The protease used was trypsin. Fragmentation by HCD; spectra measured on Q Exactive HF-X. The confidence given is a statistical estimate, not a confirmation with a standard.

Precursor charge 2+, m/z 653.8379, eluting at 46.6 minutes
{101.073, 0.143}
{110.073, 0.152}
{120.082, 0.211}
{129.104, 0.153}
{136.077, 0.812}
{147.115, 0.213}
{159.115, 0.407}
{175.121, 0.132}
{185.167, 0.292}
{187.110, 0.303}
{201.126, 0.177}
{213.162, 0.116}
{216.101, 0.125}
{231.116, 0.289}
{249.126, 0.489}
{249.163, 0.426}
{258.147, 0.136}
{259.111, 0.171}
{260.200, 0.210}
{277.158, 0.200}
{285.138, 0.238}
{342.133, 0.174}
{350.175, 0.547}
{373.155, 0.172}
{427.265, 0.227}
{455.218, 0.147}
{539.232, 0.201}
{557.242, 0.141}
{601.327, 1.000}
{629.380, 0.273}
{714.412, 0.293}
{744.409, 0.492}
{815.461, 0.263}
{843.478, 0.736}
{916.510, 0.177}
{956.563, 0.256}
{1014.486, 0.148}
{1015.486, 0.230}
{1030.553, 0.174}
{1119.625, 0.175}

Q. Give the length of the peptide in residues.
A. The peptide is 11 residues long.

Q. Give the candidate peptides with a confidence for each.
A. EFNTTLPEDLK
Match probability: 99%
Alternative assignments: -

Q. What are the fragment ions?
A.
147.115: y1+ +K
260.200: y2+ +L
601.327: y5+ +PED
714.412: y6+ +L
815.461: y7+ +T
916.510: y8+ +T
1030.553: y9+ +N
129.104: y1-H2O+
259.111: b2-H2O+
373.155: b3-H2O+
249.126: a2+
342.133: internal PED
455.218: internal LPED
120.082: immonium F
Likely interfering peptide: SVYIVDAQGVVR/2 at m/z 653.37, with y1+ 175.121, b2+ 187.110, b3+ 350.175, y6+ 629.380, y7+ 744.409, y8+ 843.478, y9+ 956.563, y10+ 1119.625